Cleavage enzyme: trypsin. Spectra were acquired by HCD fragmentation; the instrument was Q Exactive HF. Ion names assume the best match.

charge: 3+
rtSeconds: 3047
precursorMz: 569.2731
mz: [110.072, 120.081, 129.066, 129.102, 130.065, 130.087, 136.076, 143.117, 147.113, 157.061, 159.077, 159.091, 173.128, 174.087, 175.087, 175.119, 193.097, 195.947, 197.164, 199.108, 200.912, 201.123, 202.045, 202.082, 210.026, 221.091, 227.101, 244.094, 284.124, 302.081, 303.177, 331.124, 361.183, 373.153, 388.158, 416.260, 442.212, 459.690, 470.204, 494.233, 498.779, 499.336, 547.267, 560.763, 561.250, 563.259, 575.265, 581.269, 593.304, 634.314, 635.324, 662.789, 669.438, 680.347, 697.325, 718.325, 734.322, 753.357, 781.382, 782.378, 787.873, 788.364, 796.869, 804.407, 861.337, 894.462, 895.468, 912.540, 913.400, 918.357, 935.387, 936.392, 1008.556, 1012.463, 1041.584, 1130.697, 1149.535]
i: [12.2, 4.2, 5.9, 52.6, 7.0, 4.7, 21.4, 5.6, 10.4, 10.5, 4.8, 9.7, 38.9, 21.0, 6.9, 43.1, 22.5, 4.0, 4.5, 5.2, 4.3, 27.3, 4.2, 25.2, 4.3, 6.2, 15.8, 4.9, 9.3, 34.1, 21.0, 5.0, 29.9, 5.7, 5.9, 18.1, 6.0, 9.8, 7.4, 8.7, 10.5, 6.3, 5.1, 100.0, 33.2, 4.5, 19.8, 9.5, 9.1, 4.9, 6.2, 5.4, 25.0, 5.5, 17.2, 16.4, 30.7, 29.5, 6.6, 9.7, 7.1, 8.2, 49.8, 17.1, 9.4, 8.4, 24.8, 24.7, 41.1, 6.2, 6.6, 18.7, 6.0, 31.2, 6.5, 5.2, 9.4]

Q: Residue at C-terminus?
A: Arginine [R].

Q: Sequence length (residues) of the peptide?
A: Peptide length = 16 residues.

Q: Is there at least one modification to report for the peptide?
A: None.

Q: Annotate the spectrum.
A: 110.072 Imm-H, 136.076 Imm-Y, 173.128 a2, 175.119 y1, 201.123 b2, 202.082 internal SGG, 244.094 internal GGE, 331.124 internal SGGE, 575.265 y10^2, 697.325 y6, 753.357 y14^2, 787.873 y15-H2O^2, 788.364 y15-NH3^2, 796.869 y15^2, 894.462 b9, 913.400 y8, 1012.463 y9, 1149.535 y10

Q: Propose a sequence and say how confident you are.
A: LSGGEIHVTDYSNASR (confident)

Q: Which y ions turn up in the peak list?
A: y1, y6, y8, y9, y10, y14 and y15.

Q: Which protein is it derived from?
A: Glycerol kinase (glpK, A0A3S6QLU8, Liquorilactobacillus hordei), residues 173 to 188.

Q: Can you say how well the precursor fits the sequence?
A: -5.4 ppm, based on a calculated m/z of 569.2762.

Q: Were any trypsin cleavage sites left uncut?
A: There are none.